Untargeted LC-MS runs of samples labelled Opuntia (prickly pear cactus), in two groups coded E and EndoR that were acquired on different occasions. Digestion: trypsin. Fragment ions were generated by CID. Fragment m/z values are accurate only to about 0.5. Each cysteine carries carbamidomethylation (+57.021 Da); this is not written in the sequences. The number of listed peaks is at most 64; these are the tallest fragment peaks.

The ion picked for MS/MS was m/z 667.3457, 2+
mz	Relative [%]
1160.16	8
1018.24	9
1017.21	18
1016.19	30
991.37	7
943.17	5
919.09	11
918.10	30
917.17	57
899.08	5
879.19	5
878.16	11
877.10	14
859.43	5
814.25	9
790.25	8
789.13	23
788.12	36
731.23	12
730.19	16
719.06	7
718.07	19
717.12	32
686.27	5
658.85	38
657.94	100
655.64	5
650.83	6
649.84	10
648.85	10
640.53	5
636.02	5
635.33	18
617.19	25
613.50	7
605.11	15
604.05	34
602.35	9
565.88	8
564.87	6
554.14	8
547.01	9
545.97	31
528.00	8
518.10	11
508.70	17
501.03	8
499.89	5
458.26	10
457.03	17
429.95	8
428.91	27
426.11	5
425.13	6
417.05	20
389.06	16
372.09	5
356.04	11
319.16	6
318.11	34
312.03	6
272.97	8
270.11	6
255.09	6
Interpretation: FGIVEALM(ox)TTVH, probability 99%
Modified residues: oxidation on M8
Chemical formula: C60H96N14O18S
Monoisotopic mass: 1332.6748 Da
Mass error: +1.6 ppm
Intensity explained: 65%
Backbone bonds with an ion: 8 of 11
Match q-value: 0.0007
Observed mass: 1332.677 Da
Order taken from the database: F1-I3, V11-H12
Peak identities:
  255.09 y2
  356.04 y3
  457.03 y4
  604.05 y5
  717.12 y6
  788.12 y7
  917.17 y8
  1016.19 y9
  508.70 y9^2+
  318.11 b3
  417.05 b4
  545.97 b5
  617.19 b6
  730.19 b7
  877.10 b8
  899.08 y8-H2O
  528.00 b5-H2O
  389.06 a4
  518.10 a5
  657.94 parent-H2O^2+
  547.01 b5 isotope
  605.11 y5 isotope
  718.07 y6 isotope
  789.13 y7 isotope
  918.10 y8 isotope
  1017.21 y9 isotope